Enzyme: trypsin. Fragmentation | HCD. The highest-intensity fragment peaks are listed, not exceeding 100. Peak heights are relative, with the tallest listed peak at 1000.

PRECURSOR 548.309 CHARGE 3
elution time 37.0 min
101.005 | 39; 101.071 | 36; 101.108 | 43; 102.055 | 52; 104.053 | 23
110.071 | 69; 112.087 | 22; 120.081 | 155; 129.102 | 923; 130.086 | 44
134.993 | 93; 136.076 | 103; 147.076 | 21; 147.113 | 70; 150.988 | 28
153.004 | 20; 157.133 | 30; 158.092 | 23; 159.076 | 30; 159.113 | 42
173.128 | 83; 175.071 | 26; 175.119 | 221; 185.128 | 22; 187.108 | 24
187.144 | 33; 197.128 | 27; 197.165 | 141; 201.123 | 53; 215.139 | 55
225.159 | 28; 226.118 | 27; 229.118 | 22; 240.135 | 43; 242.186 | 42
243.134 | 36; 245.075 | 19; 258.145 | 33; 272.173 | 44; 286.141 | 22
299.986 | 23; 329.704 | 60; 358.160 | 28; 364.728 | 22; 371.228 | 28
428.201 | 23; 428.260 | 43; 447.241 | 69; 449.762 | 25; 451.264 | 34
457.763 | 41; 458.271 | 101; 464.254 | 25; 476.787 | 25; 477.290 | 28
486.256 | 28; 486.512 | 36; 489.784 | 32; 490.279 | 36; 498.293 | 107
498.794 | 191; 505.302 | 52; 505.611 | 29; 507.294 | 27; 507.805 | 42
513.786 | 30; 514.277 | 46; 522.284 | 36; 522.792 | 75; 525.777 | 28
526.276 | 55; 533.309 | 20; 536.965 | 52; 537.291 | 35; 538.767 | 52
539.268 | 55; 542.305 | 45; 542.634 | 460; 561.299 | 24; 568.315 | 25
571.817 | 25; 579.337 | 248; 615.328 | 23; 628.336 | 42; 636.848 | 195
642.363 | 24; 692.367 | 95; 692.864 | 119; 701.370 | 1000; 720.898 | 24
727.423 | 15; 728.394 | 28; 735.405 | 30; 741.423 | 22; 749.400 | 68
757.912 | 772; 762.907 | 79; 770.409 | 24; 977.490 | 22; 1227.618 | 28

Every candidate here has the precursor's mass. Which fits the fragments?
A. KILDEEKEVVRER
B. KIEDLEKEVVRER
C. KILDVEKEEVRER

Option B.

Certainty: 99%
Fragment annotation: y1 175.119; y5^2 329.704; y7^2 458.271; y8^2 522.792; y9^2 579.337; y10^2 636.848; y11^2 701.370; y12^2 757.912; y12^3 505.611; b2 242.186; b3 371.228; b4 486.256; y1-NH3 158.092; y6-NH3 770.409; y7-NH3^2 449.762; y8-H2O^2 513.786; y8-NH3^2 514.277; y10-NH3^2 628.336; y11-H2O^2 692.367; y11-NH3^2 692.864; y12-NH3^2 749.400; b2-NH3 225.159; a1 101.108; parent-H2O^3 542.305; parent-NH3^3 542.634; internal DL-CO 201.123; internal IE-CO 215.139; internal DL 229.118; internal EK-H2O 240.135; internal IE 243.134; internal ED 245.075; internal EK 258.145; internal IED 358.160; immonium E 102.055; immonium R-NH3 112.087